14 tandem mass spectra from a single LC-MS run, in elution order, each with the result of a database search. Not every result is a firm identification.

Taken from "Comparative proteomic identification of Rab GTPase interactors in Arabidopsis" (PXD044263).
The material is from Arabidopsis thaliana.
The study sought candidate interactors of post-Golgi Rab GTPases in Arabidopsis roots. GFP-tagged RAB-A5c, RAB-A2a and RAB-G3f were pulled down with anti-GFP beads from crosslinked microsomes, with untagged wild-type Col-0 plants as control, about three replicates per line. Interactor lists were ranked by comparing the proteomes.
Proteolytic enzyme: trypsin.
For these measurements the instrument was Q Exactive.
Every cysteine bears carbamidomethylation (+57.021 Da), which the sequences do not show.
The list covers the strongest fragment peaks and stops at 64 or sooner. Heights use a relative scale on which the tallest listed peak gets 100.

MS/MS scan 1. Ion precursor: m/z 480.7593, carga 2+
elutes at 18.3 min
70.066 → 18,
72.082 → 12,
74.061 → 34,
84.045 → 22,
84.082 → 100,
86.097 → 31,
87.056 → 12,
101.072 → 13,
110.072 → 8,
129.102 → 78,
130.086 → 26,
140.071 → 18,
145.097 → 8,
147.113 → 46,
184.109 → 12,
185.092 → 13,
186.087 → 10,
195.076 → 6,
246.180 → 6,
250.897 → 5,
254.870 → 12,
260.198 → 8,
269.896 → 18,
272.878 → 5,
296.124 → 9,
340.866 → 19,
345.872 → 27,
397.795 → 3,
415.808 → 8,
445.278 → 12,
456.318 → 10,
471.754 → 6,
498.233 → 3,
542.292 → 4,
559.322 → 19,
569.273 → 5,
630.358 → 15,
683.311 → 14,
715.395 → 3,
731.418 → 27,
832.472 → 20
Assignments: 147.113 y1 | 260.198 y2 | 445.278 y4 | 559.322 y5 | 630.358 y6 | 129.102 y1-H2O | 130.086 y1-NH3 | 542.292 y5-NH3 | 498.233 b5-H2O | 569.273 b6-H2O | 683.311 b7-H2O | 101.072 a1 | 471.754 precursor-H2O^2 | 74.061 imm. T | 84.045 imm. Q-NH3 | 84.082 imm. K-NH3 | 86.097 imm. L/I | 87.056 imm. N
Call: QTTANANIK
Estimated confidence: firm
Mods: none
Calculated mass: 959.5036 Da
Precursor mass error: +0.5 ppm
Cleavages seen: 5 of 8
Precursor neutral mass: 959.504 Da
Order not shown by the fragments: Q1-T3, A6-N7

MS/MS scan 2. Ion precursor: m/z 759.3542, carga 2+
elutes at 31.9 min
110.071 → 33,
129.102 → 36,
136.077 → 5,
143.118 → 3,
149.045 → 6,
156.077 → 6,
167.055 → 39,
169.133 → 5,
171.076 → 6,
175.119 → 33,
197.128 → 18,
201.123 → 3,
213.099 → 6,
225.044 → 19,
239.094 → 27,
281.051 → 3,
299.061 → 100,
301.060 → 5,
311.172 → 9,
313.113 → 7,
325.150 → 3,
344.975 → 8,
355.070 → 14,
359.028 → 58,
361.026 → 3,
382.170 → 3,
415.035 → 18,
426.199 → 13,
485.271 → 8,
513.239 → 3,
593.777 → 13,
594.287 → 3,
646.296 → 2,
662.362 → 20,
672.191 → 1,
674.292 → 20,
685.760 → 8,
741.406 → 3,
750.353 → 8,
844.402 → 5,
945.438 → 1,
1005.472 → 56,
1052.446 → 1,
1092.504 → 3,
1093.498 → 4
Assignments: 175.119 y1 | 750.353 y6 | 1005.472 y9 | 1092.504 y10 | 197.128 b2 | 311.172 b3 | 426.199 b4 | 646.296 y5-NH3 | 169.133 a2 | 110.071 imm. H | 136.077 imm. Y | 1093.498 y10+i
Call: [+26.0157]-LGNDSPGTSYSTHR
Estimated confidence: tentative
Precursor neutral mass: 1516.694 Da

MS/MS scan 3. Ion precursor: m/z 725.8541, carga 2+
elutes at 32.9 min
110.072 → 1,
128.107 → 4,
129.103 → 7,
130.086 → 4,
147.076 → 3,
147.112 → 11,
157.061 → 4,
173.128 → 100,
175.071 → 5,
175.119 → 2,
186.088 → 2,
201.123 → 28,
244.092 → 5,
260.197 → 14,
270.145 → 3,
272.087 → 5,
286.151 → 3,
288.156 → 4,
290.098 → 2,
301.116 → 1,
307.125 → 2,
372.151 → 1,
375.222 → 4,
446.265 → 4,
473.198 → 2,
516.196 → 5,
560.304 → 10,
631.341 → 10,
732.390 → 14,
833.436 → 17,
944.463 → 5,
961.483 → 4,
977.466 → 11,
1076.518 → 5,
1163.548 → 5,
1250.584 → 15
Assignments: 147.112 y1 | 260.197 y2 | 375.222 y3 | 446.265 y4 | 560.304 y5 | 631.341 y6 | 732.390 y7 | 833.436 y8 | 961.483 y9 | 1076.518 y10 | 1163.548 y11 | 1250.584 y12 | 201.123 b2 | 288.156 b3 | 129.103 y1-H2O | 130.086 y1-NH3 | 944.463 y9-NH3 | 270.145 b3-H2O | 173.128 a2 | 147.076 internal SS-CO | 157.061 internal SS-H2O | 175.071 internal SS | 186.088 internal AN | 244.092 internal DQ | 272.087 internal SSD-H2O | 290.098 internal SSD | 301.116 internal NAN[+0.9840] | 372.151 internal ANAN[+0.9840]
Call: SISSDQTTANAN[+0.9840]IK
Estimated confidence: firm
Mods: deamidation on N12
Calculated mass: 1449.6947 Da
Precursor mass error: -0.7 ppm
Cleavages seen: 12 of 13
Precursor neutral mass: 1449.694 Da
Order not shown by the fragments: S1-I2

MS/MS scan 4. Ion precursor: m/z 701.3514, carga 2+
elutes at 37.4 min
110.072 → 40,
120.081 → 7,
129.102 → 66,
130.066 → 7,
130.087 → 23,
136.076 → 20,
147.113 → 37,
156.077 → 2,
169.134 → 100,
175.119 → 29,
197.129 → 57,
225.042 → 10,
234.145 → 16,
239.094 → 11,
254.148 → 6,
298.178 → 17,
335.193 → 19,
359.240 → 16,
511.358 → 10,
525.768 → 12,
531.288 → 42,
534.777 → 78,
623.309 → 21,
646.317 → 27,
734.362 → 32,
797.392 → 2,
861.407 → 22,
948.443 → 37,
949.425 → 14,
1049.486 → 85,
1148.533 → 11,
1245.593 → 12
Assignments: 175.119 y1 | 359.240 y3 | 531.288 y5 | 646.317 y6 | 861.407 y8 | 948.443 y9 | 1049.486 y10 | 1245.593 y12 | 623.309 y12^2 | 254.148 b3 | 129.102 a2 | 169.134 internal VP-CO | 197.129 internal VP | 298.178 internal PVT
Call: GVPVTSSQN[+0.9840]GDALR
Estimated confidence: firm
Mods: deamidation on N9
Calculated mass: 1400.6896 Da
Precursor mass error: -0.9 ppm
Cleavages seen: 9 of 13
Precursor neutral mass: 1400.688 Da
Order not shown by the fragments: G1-V2, S7-Q8, G10-D11, A12-L13

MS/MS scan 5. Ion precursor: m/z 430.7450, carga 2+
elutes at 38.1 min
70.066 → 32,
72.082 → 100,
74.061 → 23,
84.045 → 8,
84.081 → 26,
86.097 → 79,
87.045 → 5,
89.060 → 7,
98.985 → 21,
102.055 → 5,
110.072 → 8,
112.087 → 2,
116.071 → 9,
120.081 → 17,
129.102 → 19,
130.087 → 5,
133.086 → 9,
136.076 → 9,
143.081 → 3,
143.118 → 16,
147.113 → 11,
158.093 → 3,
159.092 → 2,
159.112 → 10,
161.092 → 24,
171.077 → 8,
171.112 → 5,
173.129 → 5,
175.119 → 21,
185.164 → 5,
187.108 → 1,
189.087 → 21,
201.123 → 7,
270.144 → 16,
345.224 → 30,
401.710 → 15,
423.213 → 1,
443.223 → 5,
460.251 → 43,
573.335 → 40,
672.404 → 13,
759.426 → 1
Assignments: 175.119 y1 | 345.224 y3 | 460.251 y4 | 573.335 y5 | 672.404 y6 | 189.087 b2 | 158.093 y1-NH3 | 443.223 y4-NH3 | 171.077 b2-H2O | 270.144 b3-H2O | 74.061 a1 | 161.092 a2 | 143.118 internal GL-CO | 159.112 internal SV-CO | 171.112 internal GL | 187.108 internal SV | 72.082 imm. V | 86.097 imm. L/I | 112.087 imm. R-NH3
Call: TSVLN[+0.9840]GLR
Estimated confidence: firm
Mods: deamidation on N5
Calculated mass: 859.4763 Da
Precursor mass error: -1.0 ppm
Cleavages seen: 5 of 7
Precursor neutral mass: 859.475 Da
Order not shown by the fragments: T1-S2, G6-L7

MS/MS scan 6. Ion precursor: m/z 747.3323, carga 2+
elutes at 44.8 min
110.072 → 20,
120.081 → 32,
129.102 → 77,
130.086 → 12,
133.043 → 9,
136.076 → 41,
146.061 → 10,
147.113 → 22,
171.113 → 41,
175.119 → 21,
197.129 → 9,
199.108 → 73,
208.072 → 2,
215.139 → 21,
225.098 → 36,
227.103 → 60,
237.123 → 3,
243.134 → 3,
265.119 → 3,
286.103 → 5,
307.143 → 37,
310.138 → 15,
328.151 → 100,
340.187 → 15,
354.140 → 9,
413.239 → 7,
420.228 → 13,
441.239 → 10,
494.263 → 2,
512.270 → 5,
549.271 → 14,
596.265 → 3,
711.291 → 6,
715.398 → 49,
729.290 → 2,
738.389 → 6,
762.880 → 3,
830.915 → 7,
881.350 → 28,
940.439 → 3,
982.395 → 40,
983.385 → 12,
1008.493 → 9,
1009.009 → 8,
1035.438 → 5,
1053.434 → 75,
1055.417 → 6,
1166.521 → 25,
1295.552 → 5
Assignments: 147.113 y1 | 307.143 y2 | 420.228 y3 | 549.271 y4 | 881.350 y7 | 982.395 y8 | 1053.434 y9 | 1166.521 y10 | 1295.552 y11 | 199.108 b2 | 328.151 b3 | 441.239 b4 | 512.270 b5 | 129.102 y1-H2O | 130.086 y1-NH3 | 310.138 b3-H2O | 494.263 b5-H2O | 171.113 a2 | 413.239 a4 | 215.139 internal EI-CO | 227.103 internal PE | 243.134 internal EI | 340.187 internal PEI | 133.043 imm. C(cam)
Call: TPEIATGCDELCK
Estimated confidence: firm
Mods: only the fixed ones
Calculated mass: 1492.6538 Da
Precursor mass error: -2.5 ppm
Cleavages seen: 9 of 12
Precursor neutral mass: 1492.650 Da
Order not shown by the fragments: T1-P2, G7-D9

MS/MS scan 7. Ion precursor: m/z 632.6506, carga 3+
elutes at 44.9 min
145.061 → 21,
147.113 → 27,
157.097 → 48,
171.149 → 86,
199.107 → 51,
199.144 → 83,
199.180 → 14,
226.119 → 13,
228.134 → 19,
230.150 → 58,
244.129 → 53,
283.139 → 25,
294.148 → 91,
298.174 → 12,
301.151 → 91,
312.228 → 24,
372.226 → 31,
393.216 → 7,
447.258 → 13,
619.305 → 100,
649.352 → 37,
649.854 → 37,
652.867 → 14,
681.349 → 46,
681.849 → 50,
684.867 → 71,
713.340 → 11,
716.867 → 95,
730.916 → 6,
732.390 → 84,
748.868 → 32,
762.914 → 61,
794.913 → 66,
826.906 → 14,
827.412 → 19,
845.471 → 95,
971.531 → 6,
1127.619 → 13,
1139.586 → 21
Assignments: 147.113 y1 | 294.148 y2 | 393.216 y3 | 732.390 y6 | 748.868 y13^2 | 826.906 y15^2 | 145.061 b2 | 244.129 b3 | 301.151 b4 | 230.150 y2-CH4SO | 716.867 y13-CH4SO^2 | 794.913 y15-CH4SO^2 | 226.119 b3-H2O | 283.139 b4-H2O | 228.134 internal GVA | 827.412 y15^2+i
Call: SGVGVASM[+31.9898]GVMRPELVM[+15.9949]K
Estimated confidence: tentative
Next best: SGVGVASMGVM[+31.9898]RPELVM[+15.9949]K (speculative)
Too few site-determining ions to place the modification firmly.
Precursor neutral mass: 1894.930 Da

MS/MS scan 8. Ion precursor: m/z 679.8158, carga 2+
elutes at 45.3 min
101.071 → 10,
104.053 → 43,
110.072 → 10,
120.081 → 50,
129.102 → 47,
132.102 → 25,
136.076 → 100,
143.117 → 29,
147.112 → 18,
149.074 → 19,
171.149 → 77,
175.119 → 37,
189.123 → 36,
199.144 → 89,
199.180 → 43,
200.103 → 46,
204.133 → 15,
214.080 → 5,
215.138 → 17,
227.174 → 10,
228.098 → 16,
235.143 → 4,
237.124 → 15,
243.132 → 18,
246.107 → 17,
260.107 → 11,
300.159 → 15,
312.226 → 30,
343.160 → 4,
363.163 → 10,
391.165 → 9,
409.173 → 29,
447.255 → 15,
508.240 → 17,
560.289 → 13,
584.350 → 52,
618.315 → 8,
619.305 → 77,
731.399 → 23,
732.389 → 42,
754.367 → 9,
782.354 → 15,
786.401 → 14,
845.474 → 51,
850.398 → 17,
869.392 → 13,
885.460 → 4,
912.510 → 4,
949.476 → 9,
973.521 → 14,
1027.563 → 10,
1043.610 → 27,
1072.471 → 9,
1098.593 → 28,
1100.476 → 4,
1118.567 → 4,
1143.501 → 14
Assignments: 147.112 y1 | 246.107 b3 | 409.173 b4 | 508.240 b5 | 850.398 b8 | 949.476 b9 | 129.102 y1-H2O | 786.401 y7-CH4SO | 228.098 b3-H2O | 391.165 b4-H2O | 104.053 imm. M | 136.076 imm. Y
Call: SGTYVENVVM[+15.9949]DK isolated at M+1
Estimated confidence: fair
Precursor neutral mass: 1357.617 Da (M+1 peak)

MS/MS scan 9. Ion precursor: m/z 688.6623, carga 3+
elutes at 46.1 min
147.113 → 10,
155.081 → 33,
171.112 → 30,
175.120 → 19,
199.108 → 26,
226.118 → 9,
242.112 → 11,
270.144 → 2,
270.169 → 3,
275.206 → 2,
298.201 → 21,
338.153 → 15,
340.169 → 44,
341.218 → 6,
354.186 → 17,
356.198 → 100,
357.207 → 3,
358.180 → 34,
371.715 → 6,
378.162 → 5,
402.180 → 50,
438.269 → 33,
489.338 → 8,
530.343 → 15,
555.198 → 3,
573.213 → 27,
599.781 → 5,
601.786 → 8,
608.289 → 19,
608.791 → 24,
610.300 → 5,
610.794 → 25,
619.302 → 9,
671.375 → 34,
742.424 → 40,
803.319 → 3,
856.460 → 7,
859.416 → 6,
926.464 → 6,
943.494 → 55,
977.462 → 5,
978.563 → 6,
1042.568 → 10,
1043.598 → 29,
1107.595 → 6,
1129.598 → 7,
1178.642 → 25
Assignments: 175.120 y1 | 530.343 y4 | 742.424 y6 | 371.715 y6^2 | 856.460 y7 | 943.494 y8 | 1042.568 y9 | 1129.598 y10 | 608.289 y16^3 | 155.081 b2 | 242.112 b3 | 573.213 b6 | 926.464 y8-NH3 | 859.416 y15-H2O^2 | 555.198 b6-H2O | 803.319 b8-H2O
Call: [+26.0157]-AGSSEDFTNSVSNPDNIKR
Estimated confidence: good
Mods: an acetaldehyde adduct on the N-terminus
Calculated mass: 2062.9556 Da
Precursor mass error: +4.6 ppm
Cleavages seen: 10 of 18
Precursor neutral mass: 2062.965 Da
Order not shown by the fragments: A1-G2, S4-D6, F7-N9, P14-D15, N16-K18

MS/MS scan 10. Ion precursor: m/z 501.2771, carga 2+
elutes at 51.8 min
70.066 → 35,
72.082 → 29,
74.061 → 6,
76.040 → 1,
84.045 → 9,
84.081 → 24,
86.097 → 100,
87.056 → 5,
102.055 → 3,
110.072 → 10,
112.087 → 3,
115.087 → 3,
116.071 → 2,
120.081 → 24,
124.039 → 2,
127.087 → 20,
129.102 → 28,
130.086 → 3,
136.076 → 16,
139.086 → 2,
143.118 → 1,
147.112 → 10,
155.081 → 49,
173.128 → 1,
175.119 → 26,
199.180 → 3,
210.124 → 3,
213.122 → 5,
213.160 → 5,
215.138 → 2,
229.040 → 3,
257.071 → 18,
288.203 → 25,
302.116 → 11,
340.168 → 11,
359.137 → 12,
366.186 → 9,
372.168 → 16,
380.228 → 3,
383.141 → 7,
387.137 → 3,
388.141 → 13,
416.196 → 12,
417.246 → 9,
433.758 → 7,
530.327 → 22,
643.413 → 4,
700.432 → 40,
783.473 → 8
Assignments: 175.119 y1 | 288.203 y2 | 417.246 y3 | 530.327 y4 | 643.413 y5 | 700.432 y6 | 155.081 b2 | 302.116 b3 | 359.137 b4 | 783.473 y7-CH4SO | 70.066 a1 | 127.087 a2 | 84.045 imm. E-H2O | 86.097 imm. L/I | 102.055 imm. E | 112.087 imm. R-NH3
Call: [+26.0157]-AGM[+15.9949]GLIELR
Estimated confidence: good
Mods: an acetaldehyde adduct on the N-terminus and oxidation on M3
Calculated mass: 1000.5376 Da
Precursor mass error: +2.1 ppm
Cleavages seen: 7 of 8
Precursor neutral mass: 1000.540 Da
Order not shown by the fragments: A1-G2

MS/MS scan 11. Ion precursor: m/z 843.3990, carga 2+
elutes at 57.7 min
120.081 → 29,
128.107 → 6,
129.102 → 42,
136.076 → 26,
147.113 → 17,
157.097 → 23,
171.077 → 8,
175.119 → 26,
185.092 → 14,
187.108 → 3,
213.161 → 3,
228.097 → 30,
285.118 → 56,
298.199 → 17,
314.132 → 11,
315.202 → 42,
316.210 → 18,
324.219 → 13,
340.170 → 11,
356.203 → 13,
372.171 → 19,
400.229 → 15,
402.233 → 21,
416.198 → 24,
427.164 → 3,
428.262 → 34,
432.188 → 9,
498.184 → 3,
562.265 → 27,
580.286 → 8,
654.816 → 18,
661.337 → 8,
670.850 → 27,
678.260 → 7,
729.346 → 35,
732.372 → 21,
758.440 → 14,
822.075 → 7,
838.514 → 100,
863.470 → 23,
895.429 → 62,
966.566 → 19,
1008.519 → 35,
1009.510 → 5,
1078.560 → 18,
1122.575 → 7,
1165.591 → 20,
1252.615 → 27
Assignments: 147.113 y1 | 315.202 y3 | 402.233 y4 | 562.265 y5 | 661.337 y6 | 732.372 y7 | 895.429 y8 | 1008.519 y9 | 185.092 b2 | 678.260 b6 | 129.102 y1-H2O | 498.184 b5-NH3 | 157.097 a2 | 314.132 internal PTD | 136.076 imm. Y
Call: SPTDNYIYAVCSPAK
Estimated confidence: firm
Mods: only the fixed ones
Calculated mass: 1684.7767 Da
Precursor mass error: +4.0 ppm
Cleavages seen: 9 of 14
Precursor neutral mass: 1684.783 Da
Order not shown by the fragments: S1-P2, T3-Y6, P13-A14

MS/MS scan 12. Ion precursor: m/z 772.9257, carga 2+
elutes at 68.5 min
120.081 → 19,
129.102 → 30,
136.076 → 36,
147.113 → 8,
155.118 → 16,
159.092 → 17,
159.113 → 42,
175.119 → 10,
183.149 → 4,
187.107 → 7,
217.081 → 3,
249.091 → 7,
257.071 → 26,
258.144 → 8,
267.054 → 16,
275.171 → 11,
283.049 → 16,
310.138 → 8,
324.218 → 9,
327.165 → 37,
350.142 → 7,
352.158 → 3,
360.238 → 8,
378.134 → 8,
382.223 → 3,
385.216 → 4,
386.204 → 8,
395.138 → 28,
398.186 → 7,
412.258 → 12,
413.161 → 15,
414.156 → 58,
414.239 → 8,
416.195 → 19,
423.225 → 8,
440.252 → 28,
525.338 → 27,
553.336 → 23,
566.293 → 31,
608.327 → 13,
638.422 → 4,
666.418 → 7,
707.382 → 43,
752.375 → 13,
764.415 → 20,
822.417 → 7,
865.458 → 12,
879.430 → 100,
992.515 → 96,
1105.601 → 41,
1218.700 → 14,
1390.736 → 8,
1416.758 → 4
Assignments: 175.119 y1 | 707.382 y6 | 822.417 y7 | 879.430 y8 | 992.515 y9 | 1105.601 y10 | 1218.700 y11 | 1390.736 y13 | 155.118 b1 | 327.165 b3 | 440.252 b4 | 553.336 b5 | 666.418 b6 | 310.138 b3-NH3 | 423.225 b4-NH3 | 412.258 a4 | 525.338 a5 | 638.422 a6 | 764.415 precursor-NH3^2 | 120.081 imm. F
Call: [+26.0157]-KGDLLLGDVAFQSR
Estimated confidence: good
Mods: an acetaldehyde adduct on the N-terminus
Calculated mass: 1543.8358 Da
Precursor mass error: +0.7 ppm
Cleavages seen: 8 of 13
Precursor neutral mass: 1543.837 Da
Order not shown by the fragments: G2-D3, V9-S13

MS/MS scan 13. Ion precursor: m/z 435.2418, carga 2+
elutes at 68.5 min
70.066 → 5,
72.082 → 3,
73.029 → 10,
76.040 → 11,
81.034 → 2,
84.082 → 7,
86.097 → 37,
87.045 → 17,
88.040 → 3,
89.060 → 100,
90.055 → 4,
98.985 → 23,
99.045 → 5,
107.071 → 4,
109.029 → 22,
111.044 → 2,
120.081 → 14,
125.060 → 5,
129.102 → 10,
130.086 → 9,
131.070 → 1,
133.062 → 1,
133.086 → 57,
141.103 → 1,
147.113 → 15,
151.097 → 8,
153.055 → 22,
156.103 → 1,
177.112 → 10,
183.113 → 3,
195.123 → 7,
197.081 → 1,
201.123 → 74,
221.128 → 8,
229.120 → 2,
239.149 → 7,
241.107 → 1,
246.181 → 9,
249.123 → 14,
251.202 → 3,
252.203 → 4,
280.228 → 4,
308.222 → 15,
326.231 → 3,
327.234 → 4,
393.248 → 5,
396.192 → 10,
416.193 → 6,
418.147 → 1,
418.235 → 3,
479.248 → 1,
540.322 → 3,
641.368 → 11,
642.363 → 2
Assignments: 147.113 y1 | 246.181 y2 | 393.248 y3 | 540.322 y4 | 641.368 y5 | 229.120 b2 | 129.102 y1-H2O | 130.086 y1-NH3 | 88.040 a1 | 201.123 a2 | 396.192 internal TFF | 72.082 imm. V | 84.082 imm. K-NH3 | 86.097 imm. L/I | 120.081 imm. F
Call: DLTFFVK
Estimated confidence: fair
Next best: ISEFVFK (speculative)
Another sequence also explains some of the peaks.
Precursor neutral mass: 868.469 Da

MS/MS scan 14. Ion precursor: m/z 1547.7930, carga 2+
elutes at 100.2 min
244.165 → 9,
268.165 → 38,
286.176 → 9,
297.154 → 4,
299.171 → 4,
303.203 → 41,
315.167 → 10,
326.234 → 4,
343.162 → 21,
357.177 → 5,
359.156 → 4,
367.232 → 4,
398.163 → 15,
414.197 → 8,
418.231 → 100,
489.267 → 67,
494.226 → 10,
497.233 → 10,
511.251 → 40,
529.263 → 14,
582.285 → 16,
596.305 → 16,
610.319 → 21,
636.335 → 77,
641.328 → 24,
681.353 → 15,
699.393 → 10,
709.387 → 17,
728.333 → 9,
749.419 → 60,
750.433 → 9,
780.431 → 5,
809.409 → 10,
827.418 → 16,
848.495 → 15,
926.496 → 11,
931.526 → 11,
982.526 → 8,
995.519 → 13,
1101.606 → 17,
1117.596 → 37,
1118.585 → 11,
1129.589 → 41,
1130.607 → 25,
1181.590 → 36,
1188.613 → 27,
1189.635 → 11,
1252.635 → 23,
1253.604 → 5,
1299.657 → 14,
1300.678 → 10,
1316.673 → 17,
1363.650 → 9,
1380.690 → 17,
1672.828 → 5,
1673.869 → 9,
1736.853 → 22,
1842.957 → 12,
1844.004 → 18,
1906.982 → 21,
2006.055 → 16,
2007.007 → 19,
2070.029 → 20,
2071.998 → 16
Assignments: 303.203 y3 | 418.231 y4 | 489.267 y5 | 636.335 y6 | 749.419 y7 | 848.495 y8 | 995.519 y9 | 1181.590 y11 | 1252.635 y12 | 1380.690 y13 | 1736.853 y16 | 1906.982 y18 | 2070.029 y19 | 286.176 b3 | 926.496 b10 | 1188.613 b12 | 1842.957 b18 | 931.526 y9-CH4SO | 1117.596 y11-CH4SO | 1363.650 y13-NH3 | 268.165 b3-H2O | 367.232 b4-H2O | 596.305 b7-H2O | 709.387 b8-H2O | 780.431 b9-H2O | 299.171 internal AQV | 343.162 internal GDGI | 357.177 internal LNE | 359.156 internal SVGD | 414.197 internal GLNE
Call: VVSVGDGIAQVYGLNEIQAGEM[+15.9949]VLFAN[+0.9840]GVK
Estimated confidence: firm
Mods: oxidation on M22 and deamidation on N27
Calculated mass: 3093.5693 Da
Precursor mass error: +0.7 ppm
Cleavages seen: 15 of 29
Precursor neutral mass: 3093.571 Da
Order not shown by the fragments: V1-S3, V4-Q10, G13-L14, N15-I17, G20-E21, G28-K30